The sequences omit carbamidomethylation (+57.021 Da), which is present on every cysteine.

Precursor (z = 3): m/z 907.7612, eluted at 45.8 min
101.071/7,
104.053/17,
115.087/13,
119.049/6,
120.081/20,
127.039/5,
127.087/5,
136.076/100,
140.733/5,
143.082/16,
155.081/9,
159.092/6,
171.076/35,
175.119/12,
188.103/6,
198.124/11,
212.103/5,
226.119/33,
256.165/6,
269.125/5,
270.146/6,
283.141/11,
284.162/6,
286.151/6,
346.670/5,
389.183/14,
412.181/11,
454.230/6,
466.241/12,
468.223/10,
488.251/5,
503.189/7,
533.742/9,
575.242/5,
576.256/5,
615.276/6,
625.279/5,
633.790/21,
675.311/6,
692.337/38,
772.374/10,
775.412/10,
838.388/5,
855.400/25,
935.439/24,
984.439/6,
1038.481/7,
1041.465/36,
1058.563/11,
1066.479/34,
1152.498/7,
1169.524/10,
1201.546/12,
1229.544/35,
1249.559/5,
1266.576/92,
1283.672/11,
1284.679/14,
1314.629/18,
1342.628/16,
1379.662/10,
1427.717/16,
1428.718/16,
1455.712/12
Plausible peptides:
- ERPNFAGYMYILPQGEYPEYQR, probability 99%
Elemental formula: C125H177N31O36S | Calculated mass: 2720.2693 Da | Source protein: Gamma-crystallin S (CRYGS, P22914) | Position in protein: 51-72
Annotated peaks: 136.076: imm Y; 1266.576: y10; 692.337: y5; 1041.465: y8; 1229.544: b10; 1066.479: b9; 226.119: int. PQ; 855.400: y6; 935.439: b8; 633.790: y10 2+; 120.081: imm F; 1314.629: a11; 104.053: imm M; 1342.628: b11; 1428.718: a12 isotope; 1427.717: a12; 466.241: y3; 1201.546: b20-NH3 2+; 175.119: y1; 1455.712: b12; 412.181: int. PQGE; 283.141: int. PQG; 198.124: int. PQ-CO; 468.223: b8 2+; 1169.524: y9; 1379.662: y11; 772.374: b7; 533.742: b9 2+; 1152.498: y9-NH3; 1038.481: a9; 101.071: imm Q; 615.276: b10 2+; 984.439: y7; 675.311: y5-NH3; 286.151: b2; 625.279: y10-NH3 2+; 1249.559: y10-NH3; 346.670: y5 2+; 576.256: y9-H2O 2+; 575.242: int. PQGEY; 269.125: b2-NH3; 212.103: int. PN

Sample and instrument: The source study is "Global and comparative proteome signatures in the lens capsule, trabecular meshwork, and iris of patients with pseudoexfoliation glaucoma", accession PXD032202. organism=Homo sapiens. Sample details: clinical group: pseudoexfoliation glaucoma. The sample was digested using trypsin. Instrument and fragmentation method: Q Exactive, HCD.